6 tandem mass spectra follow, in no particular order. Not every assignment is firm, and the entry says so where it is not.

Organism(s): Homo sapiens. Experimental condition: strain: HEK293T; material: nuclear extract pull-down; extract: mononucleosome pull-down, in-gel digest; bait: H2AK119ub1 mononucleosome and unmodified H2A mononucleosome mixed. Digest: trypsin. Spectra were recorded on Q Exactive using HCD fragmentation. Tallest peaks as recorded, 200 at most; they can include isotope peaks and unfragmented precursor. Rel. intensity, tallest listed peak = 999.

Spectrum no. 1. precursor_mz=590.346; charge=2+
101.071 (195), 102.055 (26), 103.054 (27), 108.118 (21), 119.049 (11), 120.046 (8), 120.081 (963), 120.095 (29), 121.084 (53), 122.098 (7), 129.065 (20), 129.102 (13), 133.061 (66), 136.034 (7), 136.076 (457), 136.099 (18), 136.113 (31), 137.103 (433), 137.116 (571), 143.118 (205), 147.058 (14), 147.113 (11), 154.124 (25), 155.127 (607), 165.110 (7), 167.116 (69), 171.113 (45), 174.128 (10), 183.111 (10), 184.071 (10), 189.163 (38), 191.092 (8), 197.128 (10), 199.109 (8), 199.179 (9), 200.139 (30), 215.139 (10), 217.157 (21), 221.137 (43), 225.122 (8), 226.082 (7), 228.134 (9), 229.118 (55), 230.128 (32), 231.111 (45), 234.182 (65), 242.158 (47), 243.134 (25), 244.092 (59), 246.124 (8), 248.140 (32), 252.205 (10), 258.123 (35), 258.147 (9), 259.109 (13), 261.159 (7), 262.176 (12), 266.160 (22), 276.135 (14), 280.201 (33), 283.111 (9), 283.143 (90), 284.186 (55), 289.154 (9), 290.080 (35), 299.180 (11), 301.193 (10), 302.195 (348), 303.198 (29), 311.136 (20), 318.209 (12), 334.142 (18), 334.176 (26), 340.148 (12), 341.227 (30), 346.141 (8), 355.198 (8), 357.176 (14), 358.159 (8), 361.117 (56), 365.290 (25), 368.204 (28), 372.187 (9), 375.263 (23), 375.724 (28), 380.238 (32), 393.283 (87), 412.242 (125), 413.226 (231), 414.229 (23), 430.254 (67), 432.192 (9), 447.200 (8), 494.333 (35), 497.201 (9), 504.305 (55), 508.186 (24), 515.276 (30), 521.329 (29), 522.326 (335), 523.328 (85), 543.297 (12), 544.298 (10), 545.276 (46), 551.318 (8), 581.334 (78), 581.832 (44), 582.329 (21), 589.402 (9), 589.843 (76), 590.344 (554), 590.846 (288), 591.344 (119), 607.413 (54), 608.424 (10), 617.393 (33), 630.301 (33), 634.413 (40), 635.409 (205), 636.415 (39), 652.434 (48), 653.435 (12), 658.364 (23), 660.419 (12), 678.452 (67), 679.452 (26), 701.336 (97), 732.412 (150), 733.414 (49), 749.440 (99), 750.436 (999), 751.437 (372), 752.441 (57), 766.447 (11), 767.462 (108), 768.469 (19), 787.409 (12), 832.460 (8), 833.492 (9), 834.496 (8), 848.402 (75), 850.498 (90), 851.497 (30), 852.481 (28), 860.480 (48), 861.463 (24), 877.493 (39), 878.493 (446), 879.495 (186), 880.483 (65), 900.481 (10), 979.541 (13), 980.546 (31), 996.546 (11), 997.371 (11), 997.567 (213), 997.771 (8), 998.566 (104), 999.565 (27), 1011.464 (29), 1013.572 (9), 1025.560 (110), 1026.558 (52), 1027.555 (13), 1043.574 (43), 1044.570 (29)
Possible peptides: {"R[Label:13C(6)15N(4)]ILELDQFK[Label:13C(6)15N(2)]": "high"}
Formula: C41[13C]12H88N8[15N]6O15; Backbone bonds with an ion: 8 of 8; Neutral mass: 1178.677 Da
What each peak is: [(101.071, "imm(Q)"), (102.055, "imm(E)"), (120.081, "imm(F)"), (121.084, "imm(F) M+1"), (137.116, "y(1)-H2O"), (155.127, "y(1)"), (215.139, "internal LE-CO"), (225.122, "internal LE-H2O"), (229.118, "internal LD"), (243.134, "internal LE"), (244.092, "internal DQ"), (248.140, "internal QF-CO"), (252.205, "a(2)"), (276.135, "internal QF"), (280.201, "b(2)"), (284.186, "y(2)-H2O"), (302.195, "y(2)"), (303.198, "y(2) M+1"), (318.209, "b(5)²⁺"), (340.148, "internal ELD-H2O"), (357.176, "internal LDQ"), (358.159, "internal ELD"), (365.290, "a(3)"), (375.724, "b(6)²⁺"), (393.283, "b(3)"), (412.242, "y(3)-H2O"), (413.226, "y(3)-NH3"), (414.229, "y(3)-NH3 M+1"), (430.254, "y(3)"), (494.333, "a(4)"), (522.326, "b(4)"), (523.328, "b(4) M+1"), (545.276, "y(4)"), (581.334, "precursor-H2O²⁺"), (581.832, "precursor-H2O²⁺ M+1"), (582.329, "precursor-H2O²⁺ M+2"), (590.344, "precursor²⁺"), (590.846, "precursor²⁺ M+1"), (591.344, "precursor²⁺ M+2"), (607.413, "a(5)"), (617.393, "b(5)-H2O"), (635.409, "b(5)"), (636.415, "b(5) M+1"), (658.364, "y(5)"), (750.436, "b(6)"), (751.437, "b(6) M+1"), (752.441, "b(6) M+2"), (787.409, "y(6)"), (850.498, "a(7)"), (851.497, "a(7) M+1"), (860.480, "b(7)-H2O"), (861.463, "b(7)-NH3"), (878.493, "b(7)"), (879.495, "b(7) M+1"), (900.481, "y(7)"), (996.546, "y(8)-NH3"), (997.567, "a(8)"), (998.566, "a(8) M+1"), (999.565, "a(8) M+2"), (1013.572, "y(8)"), (1025.560, "b(8)"), (1026.558, "b(8) M+1"), (1027.555, "b(8) M+2")]

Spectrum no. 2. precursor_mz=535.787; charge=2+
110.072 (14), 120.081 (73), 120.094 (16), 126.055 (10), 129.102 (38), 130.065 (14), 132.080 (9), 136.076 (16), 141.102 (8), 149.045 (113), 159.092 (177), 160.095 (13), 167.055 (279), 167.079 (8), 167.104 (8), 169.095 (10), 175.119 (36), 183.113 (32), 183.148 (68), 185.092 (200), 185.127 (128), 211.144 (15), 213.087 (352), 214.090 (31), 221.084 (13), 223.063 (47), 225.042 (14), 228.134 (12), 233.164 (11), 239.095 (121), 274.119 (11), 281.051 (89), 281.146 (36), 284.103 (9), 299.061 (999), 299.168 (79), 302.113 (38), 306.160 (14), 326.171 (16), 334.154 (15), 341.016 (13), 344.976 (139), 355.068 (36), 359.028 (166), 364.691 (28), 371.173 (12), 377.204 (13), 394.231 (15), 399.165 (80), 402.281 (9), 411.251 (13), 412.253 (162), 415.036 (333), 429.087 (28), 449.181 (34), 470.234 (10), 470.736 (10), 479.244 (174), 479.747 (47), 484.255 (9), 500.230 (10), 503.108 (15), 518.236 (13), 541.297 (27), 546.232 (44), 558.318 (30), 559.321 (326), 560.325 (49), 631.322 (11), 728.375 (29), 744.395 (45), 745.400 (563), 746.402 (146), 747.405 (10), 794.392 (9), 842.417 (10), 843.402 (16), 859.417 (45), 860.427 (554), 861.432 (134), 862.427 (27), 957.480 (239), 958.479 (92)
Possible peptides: {"IPDWFLNR[Label:13C(6)15N(4)]": "high"}
Formula: C45[13C]6H73N9[15N]4O12; Backbone bonds with an ion: 7 of 7; Neutral mass: 1069.559 Da
What each peak is: [(120.081, "imm(F)"), (159.092, "imm(W)"), (160.095, "imm(W) M+1"), (183.148, "a(2)"), (185.092, "internal PD-CO"), (185.127, "y(1)"), (211.144, "b(2)"), (213.087, "internal PD"), (214.090, "internal PD M+1"), (228.134, "internal LN"), (274.119, "internal DW-CO"), (299.168, "y(2)"), (302.113, "internal DW"), (306.160, "internal WF-CO"), (326.171, "b(3)"), (334.154, "internal WF"), (364.691, "y(5)-NH3²⁺"), (399.165, "internal PDW"), (412.253, "y(3)"), (449.181, "internal DWF"), (470.234, "y(7)-H2O²⁺"), (470.736, "y(7)-H2O²⁺ M+1"), (479.244, "y(7)²⁺"), (479.747, "y(7)²⁺ M+1"), (546.232, "internal PDWF"), (559.321, "y(4)"), (560.325, "y(4) M+1"), (728.375, "y(5)-NH3"), (745.400, "y(5)"), (746.402, "y(5) M+1"), (747.405, "y(5) M+2"), (842.417, "y(6)-H2O"), (843.402, "y(6)-NH3"), (860.427, "y(6)"), (861.432, "y(6) M+1"), (957.480, "y(7)"), (958.479, "y(7) M+1")]

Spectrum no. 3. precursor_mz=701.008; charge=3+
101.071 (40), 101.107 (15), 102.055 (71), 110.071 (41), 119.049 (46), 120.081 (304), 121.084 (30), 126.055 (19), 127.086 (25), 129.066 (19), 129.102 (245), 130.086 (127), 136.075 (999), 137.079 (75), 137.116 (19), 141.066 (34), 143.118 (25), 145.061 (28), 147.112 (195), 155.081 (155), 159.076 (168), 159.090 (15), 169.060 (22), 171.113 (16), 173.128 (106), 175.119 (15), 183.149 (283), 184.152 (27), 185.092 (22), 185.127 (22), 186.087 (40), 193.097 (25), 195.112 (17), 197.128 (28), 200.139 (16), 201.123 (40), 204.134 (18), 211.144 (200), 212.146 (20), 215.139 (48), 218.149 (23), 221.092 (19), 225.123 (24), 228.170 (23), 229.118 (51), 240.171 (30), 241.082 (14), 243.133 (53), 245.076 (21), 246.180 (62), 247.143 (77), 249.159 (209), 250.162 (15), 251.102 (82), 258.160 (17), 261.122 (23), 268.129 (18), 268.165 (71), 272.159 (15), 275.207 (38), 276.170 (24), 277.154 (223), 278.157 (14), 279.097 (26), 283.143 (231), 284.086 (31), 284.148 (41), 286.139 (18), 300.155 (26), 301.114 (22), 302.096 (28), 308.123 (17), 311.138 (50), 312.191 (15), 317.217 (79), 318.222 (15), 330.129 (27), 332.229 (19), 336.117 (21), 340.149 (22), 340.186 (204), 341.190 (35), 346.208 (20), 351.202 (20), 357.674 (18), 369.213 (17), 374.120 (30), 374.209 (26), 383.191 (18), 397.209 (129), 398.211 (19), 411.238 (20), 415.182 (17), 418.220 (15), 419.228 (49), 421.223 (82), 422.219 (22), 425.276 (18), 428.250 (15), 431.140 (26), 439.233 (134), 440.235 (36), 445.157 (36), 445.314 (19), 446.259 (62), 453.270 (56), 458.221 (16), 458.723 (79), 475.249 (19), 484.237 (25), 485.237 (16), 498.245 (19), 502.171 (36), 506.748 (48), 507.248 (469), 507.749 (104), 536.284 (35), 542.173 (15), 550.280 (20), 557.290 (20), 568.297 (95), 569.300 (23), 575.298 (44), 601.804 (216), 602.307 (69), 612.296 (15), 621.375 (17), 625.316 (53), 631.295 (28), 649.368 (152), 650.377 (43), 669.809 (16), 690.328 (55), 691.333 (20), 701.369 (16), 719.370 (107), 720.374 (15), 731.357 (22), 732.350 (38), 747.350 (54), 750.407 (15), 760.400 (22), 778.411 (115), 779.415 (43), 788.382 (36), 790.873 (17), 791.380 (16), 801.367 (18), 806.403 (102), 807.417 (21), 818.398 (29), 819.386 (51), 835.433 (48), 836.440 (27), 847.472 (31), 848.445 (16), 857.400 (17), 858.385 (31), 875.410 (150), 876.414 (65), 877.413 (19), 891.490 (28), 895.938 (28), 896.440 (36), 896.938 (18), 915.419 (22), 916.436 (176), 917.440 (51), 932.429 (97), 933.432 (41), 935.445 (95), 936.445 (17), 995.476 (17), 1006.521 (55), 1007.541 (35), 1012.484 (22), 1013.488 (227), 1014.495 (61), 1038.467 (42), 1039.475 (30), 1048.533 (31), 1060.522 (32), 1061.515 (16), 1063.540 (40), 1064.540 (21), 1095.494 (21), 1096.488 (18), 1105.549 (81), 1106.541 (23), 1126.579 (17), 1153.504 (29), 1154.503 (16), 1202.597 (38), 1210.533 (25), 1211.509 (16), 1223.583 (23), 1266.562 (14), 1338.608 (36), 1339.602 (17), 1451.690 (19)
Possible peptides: {"KFYPLEID[Carbamidomethyl]YGQDEEAVK": "low", "KFYPLEIDYGQD[Carbamidomethyl]EEAVK": "very low", "KFYPLE[Carbamidomethyl]IDYGQDEEAVK": "very low"}
Neutral mass: 2100.002 Da
What each peak is (top candidate): [(101.071, "imm(Q)"), (101.107, "a(1)"), (102.055, "imm(E)"), (120.081, "imm(F)"), (121.084, "imm(F) M+1"), (129.102, "y(1)-H2O"), (130.086, "y(1)-NH3"), (136.075, "imm(Y)"), (137.079, "imm(Y) M+1"), (147.112, "y(1)"), (228.170, "y(2)-H2O"), (246.180, "y(2)"), (258.160, "b(2)-H2O"), (276.170, "b(2)"), (300.155, "internal EAV"), (301.114, "internal GQD"), (317.217, "y(3)"), (318.222, "y(3) M+1"), (330.129, "internal EEA"), (340.186, "internal PLE"), (341.190, "internal PLE M+1"), (374.120, "internal DEE"), (374.209, "internal YPL"), (411.238, "a(3)"), (415.182, "internal EID[Carbamidomethyl]"), (421.223, "b(3)-H2O"), (428.250, "y(4)-H2O"), (439.233, "b(3)"), (440.235, "b(3) M+1"), (445.157, "internal DEEA"), (446.259, "y(4)"), (453.270, "internal PLEI"), (536.284, "b(4)"), (557.290, "y(5)-H2O"), (575.298, "y(5)"), (621.375, "a(5)"), (625.316, "internal PLEID[Carbamidomethyl]"), (649.368, "b(5)"), (650.377, "b(5) M+1"), (690.328, "y(6)"), (691.333, "y(6) M+1"), (760.400, "b(6)-H2O"), (778.411, "b(6)"), (779.415, "b(6) M+1"), (788.382, "internal PLEID[Carbamidomethyl]Y"), (801.367, "y(7)-NH3"), (857.400, "y(8)-H2O"), (858.385, "y(8)-NH3"), (875.410, "y(8)"), (876.414, "y(8) M+1"), (877.413, "y(8) M+2"), (891.490, "b(7)"), (1038.467, "y(9)"), (1039.475, "y(9) M+1"), (1063.540, "b(8)"), (1064.540, "b(8) M+1")]

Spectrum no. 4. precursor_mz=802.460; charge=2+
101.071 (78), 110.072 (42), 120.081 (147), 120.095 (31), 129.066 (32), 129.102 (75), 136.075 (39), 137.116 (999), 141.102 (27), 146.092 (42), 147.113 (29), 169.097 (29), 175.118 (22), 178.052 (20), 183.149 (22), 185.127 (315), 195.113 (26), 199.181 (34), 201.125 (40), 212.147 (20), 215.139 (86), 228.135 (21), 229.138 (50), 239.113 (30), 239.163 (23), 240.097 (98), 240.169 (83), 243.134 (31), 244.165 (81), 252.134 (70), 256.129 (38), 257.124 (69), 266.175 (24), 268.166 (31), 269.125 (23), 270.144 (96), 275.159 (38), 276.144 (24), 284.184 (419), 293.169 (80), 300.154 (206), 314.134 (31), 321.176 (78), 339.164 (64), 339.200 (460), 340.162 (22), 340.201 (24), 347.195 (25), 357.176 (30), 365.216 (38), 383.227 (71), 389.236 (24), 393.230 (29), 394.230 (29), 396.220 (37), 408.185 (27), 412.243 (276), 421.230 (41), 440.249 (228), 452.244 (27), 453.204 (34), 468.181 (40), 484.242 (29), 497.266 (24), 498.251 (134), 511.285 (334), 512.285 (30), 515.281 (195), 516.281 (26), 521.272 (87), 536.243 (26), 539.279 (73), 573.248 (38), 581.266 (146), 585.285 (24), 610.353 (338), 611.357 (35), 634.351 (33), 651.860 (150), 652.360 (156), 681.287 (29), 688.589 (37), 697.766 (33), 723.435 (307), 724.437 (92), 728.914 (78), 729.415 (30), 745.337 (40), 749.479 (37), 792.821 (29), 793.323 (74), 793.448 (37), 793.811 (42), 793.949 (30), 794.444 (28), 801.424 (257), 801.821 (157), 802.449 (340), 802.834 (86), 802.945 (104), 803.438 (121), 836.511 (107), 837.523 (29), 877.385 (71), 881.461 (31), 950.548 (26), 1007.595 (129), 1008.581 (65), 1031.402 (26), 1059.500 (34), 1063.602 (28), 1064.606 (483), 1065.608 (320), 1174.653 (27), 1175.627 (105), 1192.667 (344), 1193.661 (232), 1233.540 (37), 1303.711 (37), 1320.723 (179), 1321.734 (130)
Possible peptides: {"FK[Label:13C(6)15N(2)]QQGGNIIVATPGR[Label:13C(6)15N(4)]": "fairly high"}
Formula: C58[13C]12H116N16[15N]6O20; Backbone bonds with an ion: 11 of 14; Neutral mass: 1602.905 Da
What each peak is: [(101.071, "imm(Q)"), (120.081, "imm(F)"), (185.127, "y(1)"), (228.135, "internal NI"), (252.134, "internal ATP-H2O"), (256.129, "internal TPG"), (257.124, "internal QQ"), (266.175, "b(2)-H2O"), (270.144, "internal ATP"), (284.184, "b(2)"), (339.200, "y(3)"), (340.201, "y(3) M+1"), (393.230, "internal K[Label:13C(6)15N(2)]QQ"), (412.243, "b(3)"), (440.249, "y(4)"), (511.285, "y(5)"), (512.285, "y(5) M+1"), (610.353, "y(6)"), (611.357, "y(6) M+1"), (651.860, "y(13)-H2O²⁺"), (652.360, "y(13)-H2O²⁺ M+1"), (723.435, "y(7)"), (724.437, "y(7) M+1"), (728.914, "y(14)²⁺"), (729.415, "y(14)²⁺ M+1"), (793.448, "precursor-H2O²⁺"), (793.949, "precursor-H2O²⁺ M+1"), (794.444, "precursor-H2O²⁺ M+2"), (802.449, "precursor²⁺"), (802.945, "precursor²⁺ M+1"), (881.461, "b(8)"), (1007.595, "y(10)"), (1064.606, "y(11)"), (1065.608, "y(11) M+1"), (1174.653, "y(12)-H2O"), (1175.627, "y(12)-NH3"), (1192.667, "y(12)"), (1193.661, "y(12) M+1"), (1320.723, "y(13)"), (1321.734, "y(13) M+1")]

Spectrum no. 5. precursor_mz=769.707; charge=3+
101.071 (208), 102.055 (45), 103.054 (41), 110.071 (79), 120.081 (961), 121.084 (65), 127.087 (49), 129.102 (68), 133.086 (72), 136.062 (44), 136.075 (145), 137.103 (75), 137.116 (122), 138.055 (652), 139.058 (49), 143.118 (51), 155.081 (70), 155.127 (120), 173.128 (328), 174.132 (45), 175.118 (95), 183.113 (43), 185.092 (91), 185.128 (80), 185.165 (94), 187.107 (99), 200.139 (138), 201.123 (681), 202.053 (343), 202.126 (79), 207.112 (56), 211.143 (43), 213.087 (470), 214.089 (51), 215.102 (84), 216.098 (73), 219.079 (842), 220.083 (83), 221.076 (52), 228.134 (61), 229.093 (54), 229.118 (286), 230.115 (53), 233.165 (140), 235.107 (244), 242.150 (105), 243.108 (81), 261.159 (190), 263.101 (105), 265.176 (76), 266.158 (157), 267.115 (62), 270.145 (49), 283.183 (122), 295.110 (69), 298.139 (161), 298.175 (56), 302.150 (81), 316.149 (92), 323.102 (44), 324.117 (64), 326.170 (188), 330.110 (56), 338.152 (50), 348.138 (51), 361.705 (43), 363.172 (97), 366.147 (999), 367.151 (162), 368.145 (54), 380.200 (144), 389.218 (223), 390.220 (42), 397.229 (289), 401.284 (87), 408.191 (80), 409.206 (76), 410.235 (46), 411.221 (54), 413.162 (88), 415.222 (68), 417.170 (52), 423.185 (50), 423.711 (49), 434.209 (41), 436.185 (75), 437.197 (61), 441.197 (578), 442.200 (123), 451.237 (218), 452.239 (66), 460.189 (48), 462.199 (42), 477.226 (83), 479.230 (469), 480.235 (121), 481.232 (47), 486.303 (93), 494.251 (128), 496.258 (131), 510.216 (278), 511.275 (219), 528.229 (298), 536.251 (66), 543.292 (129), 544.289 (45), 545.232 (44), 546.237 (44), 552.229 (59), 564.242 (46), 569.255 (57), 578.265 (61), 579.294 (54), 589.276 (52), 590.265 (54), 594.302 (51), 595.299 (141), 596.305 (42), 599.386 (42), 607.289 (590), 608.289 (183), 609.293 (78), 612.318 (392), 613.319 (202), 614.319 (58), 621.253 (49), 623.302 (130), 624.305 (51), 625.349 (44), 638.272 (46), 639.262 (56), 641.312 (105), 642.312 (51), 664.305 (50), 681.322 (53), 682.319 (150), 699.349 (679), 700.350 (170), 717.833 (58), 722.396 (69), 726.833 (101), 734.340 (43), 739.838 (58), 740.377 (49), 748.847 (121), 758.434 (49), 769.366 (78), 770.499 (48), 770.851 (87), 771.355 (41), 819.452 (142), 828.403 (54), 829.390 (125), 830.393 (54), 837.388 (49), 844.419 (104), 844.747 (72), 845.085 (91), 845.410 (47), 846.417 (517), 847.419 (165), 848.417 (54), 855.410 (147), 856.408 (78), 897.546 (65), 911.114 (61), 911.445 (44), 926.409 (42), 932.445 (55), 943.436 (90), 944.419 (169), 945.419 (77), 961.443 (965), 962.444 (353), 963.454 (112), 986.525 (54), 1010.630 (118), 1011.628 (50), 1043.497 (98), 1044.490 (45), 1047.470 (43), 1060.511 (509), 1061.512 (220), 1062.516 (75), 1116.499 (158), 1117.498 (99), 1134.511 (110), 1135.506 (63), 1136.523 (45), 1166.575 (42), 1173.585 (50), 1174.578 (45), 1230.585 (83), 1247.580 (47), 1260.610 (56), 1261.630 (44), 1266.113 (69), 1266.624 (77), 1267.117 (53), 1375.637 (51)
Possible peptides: {"AM[Oxidation]FLQPDLDSLVDFSTNNQK[Label:13C(6)15N(2)]": "high"}
Formula: C94[13C]6H155N23[15N]2O35S; Backbone bonds with an ion: 16 of 19; Neutral mass: 2306.099 Da
What each peak is: [(101.071, "imm(Q)"), (120.081, "imm(F)"), (121.084, "imm(F) M+1"), (137.116, "y(1)-H2O"), (155.081, "b(2)-CH4SO"), (155.127, "y(1)"), (173.128, "internal SL-CO"), (174.132, "internal SL-CO M+1"), (183.113, "internal SL-H2O"), (185.092, "internal PD-CO"), (187.107, "internal VD-CO"), (201.123, "internal SL"), (202.126, "internal SL M+1"), (207.112, "internal FS-CO"), (213.087, "internal PD"), (214.089, "internal PD M+1"), (215.102, "internal VD"), (216.098, "internal TN"), (219.079, "b(2)"), (220.083, "b(2) M+1"), (229.093, "internal NN"), (229.118, "internal DL"), (233.165, "internal FL-CO"), (235.107, "internal FS"), (242.150, "internal LQ"), (243.108, "internal NQ"), (261.159, "internal FL"), (263.101, "internal DF"), (265.176, "y(2)-H2O"), (266.158, "y(2)-NH3"), (267.115, "internal M[Oxidation]F-CO"), (283.183, "y(2)"), (295.110, "internal M[Oxidation]F"), (298.139, "internal LDS-H2O"), (302.150, "b(3)-CH4SO"), (316.149, "internal LDS"), (326.170, "internal PDL"), (338.152, "a(3)"), (348.138, "b(3)-H2O"), (366.147, "b(3)"), (367.151, "b(3) M+1"), (380.200, "y(3)-NH3"), (389.218, "internal FLQ"), (390.220, "internal FLQ M+1"), (397.229, "y(3)"), (408.191, "internal M[Oxidation]FL"), (417.170, "internal STNN"), (423.711, "y(7)²⁺"), (441.197, "internal PDLD"), (442.200, "internal PDLD M+1"), (451.237, "a(4)"), (452.239, "a(4) M+1"), (479.230, "b(4)"), (480.235, "b(4) M+1"), (511.275, "y(4)"), (528.229, "internal PDLDS"), (536.251, "internal M[Oxidation]FLQ"), (543.292, "b(5)-CH4SO"), (579.294, "a(5)"), (589.276, "b(5)-H2O"), (590.265, "b(5)-NH3"), (594.302, "y(5)-H2O"), (607.289, "b(5)"), (608.289, "b(5) M+1"), (609.293, "b(5) M+2"), (612.318, "y(5)"), (613.319, "y(5) M+1"), (614.319, "y(5) M+2"), (641.312, "internal PDLDSL"), (642.312, "internal PDLDSL M+1"), (682.319, "y(6)-NH3"), (699.349, "y(6)"), (700.350, "y(6) M+1"), (828.403, "y(7)-H2O"), (829.390, "y(7)-NH3"), (830.393, "y(7)-NH3 M+1"), (846.417, "y(7)"), (847.419, "y(7) M+1"), (848.417, "y(7) M+2"), (932.445, "b(8)"), (943.436, "y(8)-H2O"), (944.419, "y(8)-NH3"), (945.419, "y(8)-NH3 M+1"), (961.443, "y(8)"), (962.444, "y(8) M+1"), (963.454, "y(8) M+2"), (1047.470, "b(9)"), (1060.511, "y(9)"), (1061.512, "y(9) M+1"), (1062.516, "y(9) M+2"), (1116.499, "b(10)-H2O"), (1117.498, "b(10)-H2O M+1"), (1134.511, "b(10)"), (1135.506, "b(10) M+1"), (1173.585, "y(10)"), (1174.578, "y(10) M+1")]

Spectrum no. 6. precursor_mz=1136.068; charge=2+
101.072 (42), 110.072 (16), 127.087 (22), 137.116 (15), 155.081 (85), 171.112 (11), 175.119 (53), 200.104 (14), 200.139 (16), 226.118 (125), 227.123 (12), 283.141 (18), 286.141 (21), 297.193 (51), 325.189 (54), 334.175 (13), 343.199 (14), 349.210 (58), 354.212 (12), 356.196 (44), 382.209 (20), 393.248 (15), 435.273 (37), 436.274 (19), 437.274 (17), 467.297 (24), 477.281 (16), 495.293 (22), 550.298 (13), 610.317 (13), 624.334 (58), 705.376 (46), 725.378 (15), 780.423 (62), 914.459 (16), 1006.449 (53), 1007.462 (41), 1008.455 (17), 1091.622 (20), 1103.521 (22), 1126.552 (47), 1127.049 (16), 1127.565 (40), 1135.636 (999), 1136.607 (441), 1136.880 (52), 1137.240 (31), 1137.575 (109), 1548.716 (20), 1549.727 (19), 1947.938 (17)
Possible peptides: {"GPAVGIDLGTTYSC[Carbamidomethyl]VGVFQHGK[Label:13C(6)15N(2)]": "high"}
Formula: C94[13C]6H155N25[15N]2O31S; Backbone bonds with an ion: 11 of 21; Neutral mass: 2270.121 Da
What each peak is: [(101.072, "imm(Q)"), (110.072, "imm(H)"), (127.087, "a(2)"), (137.116, "y(1)-H2O"), (155.081, "b(2)"), (171.112, "internal AV"), (226.118, "b(3)"), (227.123, "b(3) M+1"), (286.141, "internal GID"), (297.193, "a(4)"), (325.189, "b(4)"), (349.210, "y(3)"), (354.212, "a(5)"), (382.209, "b(5)"), (467.297, "a(6)"), (477.281, "b(6)-H2O"), (495.293, "b(6)"), (610.317, "b(7)"), (624.334, "y(5)"), (780.423, "b(9)"), (1126.552, "y(10)"), (1127.565, "y(10) M+1"), (1548.716, "b(16)"), (1549.727, "b(16) M+1")]